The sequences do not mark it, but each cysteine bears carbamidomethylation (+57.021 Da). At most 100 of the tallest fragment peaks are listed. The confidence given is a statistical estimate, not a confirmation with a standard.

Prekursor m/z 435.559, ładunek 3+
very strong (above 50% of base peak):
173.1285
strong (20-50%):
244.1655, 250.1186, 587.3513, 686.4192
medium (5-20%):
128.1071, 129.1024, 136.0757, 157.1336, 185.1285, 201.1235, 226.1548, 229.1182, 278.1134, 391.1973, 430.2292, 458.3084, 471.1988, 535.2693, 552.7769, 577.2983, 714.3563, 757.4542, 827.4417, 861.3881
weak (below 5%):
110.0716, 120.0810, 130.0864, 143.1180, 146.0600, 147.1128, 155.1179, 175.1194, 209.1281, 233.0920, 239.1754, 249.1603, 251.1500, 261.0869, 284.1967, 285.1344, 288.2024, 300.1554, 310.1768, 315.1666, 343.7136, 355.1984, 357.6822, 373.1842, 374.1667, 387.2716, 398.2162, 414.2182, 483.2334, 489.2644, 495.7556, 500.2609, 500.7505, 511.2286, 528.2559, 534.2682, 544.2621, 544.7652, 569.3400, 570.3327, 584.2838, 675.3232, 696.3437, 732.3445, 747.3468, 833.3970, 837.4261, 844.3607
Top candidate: SINYLHFGEPK
Probability: 0.99
Theoretical neutral mass: 1303.6561 Da
Matched intensity: 61%
Backbone bonds with an ion: 8 of 10
Precursor neutral mass: 1303.655 Da
Order not shown by the fragments: S1-I2, G8-E9
Assignments:
* 110.07 = Imm-H
* 120.08 = Imm-F
* 129.10 = y1-18
* 130.09 = y1-17
* 136.08 = Imm-Y
* 147.11 = y1
* 173.13 = a2
* 201.12 = b2
* 226.15 = y2-18
* 244.17 = y2
* 250.12 = internal NY-28
* 251.15 = internal LH
* 278.11 = internal NY
* 285.13 = internal HF
* 315.17 = b3
* 355.20 = y3-18
* 357.68 = y6^2
* 391.20 = internal INY
* 398.22 = internal LHF
* 430.23 = y4
* 471.20 = internal HFGE
* 495.76 = y8^2
* 528.26 = internal NYLH
* 544.26 = y9-17^2
* 544.77 = y9-17^2+i
* 552.78 = y9^2
* 577.30 = y5
* 696.34 = y6-18
* 714.36 = y6
* 827.44 = y7

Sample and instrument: The sample is from Homo sapiens. Fragment ions were generated by HCD.